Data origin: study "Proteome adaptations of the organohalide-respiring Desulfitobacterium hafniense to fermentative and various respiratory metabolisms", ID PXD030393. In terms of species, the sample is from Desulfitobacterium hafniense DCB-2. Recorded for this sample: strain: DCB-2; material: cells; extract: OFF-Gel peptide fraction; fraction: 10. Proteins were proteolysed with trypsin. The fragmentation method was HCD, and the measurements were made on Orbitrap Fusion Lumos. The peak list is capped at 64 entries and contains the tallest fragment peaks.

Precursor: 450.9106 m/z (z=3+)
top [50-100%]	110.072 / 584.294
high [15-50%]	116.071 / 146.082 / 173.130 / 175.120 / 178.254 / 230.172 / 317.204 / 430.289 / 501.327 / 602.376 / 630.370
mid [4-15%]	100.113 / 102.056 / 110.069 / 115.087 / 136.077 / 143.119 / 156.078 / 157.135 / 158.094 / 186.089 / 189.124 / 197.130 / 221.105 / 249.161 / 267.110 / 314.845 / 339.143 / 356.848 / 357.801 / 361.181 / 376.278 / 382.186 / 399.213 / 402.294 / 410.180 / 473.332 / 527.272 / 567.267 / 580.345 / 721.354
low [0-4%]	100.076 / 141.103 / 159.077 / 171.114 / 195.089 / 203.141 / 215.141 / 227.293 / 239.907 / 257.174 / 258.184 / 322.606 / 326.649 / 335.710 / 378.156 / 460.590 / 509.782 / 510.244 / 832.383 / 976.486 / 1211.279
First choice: (+229.16)-SLAEHGQH(+15.99)AR 75% / something else 25%
Fragment ions:
  110.072 immonium H
  584.294 y5
  501.327 b3
  630.370 b4
  430.289 b2
  175.120 y1
  602.376 a4
  230.172 whole tag
  317.204 b1
  402.294 a2
  721.354 y6
  527.272 y4
  102.056 immonium E
  361.181 y6++
  473.332 a3
  410.180 internal GQH(+15.99)A
  158.094 y1-NH3
  567.267 y5-NH3
  399.213 y3
  382.186 y3-NH3
  267.110 internal EH
  186.089 internal GQ
  339.143 internal GQH(+15.99)
  195.089 internal HG
  510.244 y4-NH3
  832.383 y7-H2O